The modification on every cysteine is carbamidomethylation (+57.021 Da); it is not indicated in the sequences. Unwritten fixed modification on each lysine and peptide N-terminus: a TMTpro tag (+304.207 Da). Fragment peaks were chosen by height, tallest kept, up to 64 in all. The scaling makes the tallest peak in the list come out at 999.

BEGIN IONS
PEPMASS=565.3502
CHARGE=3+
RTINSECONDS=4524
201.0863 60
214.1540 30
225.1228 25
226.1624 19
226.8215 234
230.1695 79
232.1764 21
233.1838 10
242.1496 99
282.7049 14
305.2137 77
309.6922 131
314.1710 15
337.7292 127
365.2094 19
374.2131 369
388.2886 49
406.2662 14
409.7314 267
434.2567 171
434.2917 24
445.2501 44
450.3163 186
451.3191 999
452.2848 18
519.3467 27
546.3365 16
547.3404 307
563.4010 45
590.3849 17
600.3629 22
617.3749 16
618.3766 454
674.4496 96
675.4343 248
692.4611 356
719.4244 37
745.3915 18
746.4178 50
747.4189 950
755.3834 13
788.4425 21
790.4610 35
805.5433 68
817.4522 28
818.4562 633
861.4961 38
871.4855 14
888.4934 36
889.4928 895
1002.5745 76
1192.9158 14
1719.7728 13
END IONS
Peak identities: int. AE = 201.0863 | int. IQ-CO = 214.1540 | y1++ = 226.1624 | int. IQ = 242.1496 | y2++ = 282.7049 | cleaved tag = 305.2137 | int. LAE = 314.1710 | b1 = 434.2567 | y1-NH3 = 434.2917 | y1 = 451.3191 | a2 = 519.3467 | b2 = 547.3404 | a3 = 590.3849 | b3-H2O = 600.3629 | b3 = 618.3766 | y3-H2O = 674.4496 | y3-NH3 = 675.4343 | y3 = 692.4611 | a4 = 719.4244 | b4 = 747.4189 | a5 = 790.4610 | y4 = 805.5433 | b5 = 818.4562 | a6 = 861.4961 | b6-H2O = 871.4855 | b6 = 889.4928 | b7 = 1002.5745
Best match: ELAEAAIQLK
Match confidence: 0.99
Error: +1.0 ppm
Share of listed intensity explained: 76%
Taxon: Bdellovibrio bacteriovorus

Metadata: Organism of origin: Bdellovibrio bacteriovorus HD100. The sample: strain: HD100 and K-12 MG1655; material: cell pellet; genotype: wild type; medium: Ca/HEPES buffer. The digest was prepared with trypsin. Run on Orbitrap Fusion Lumos.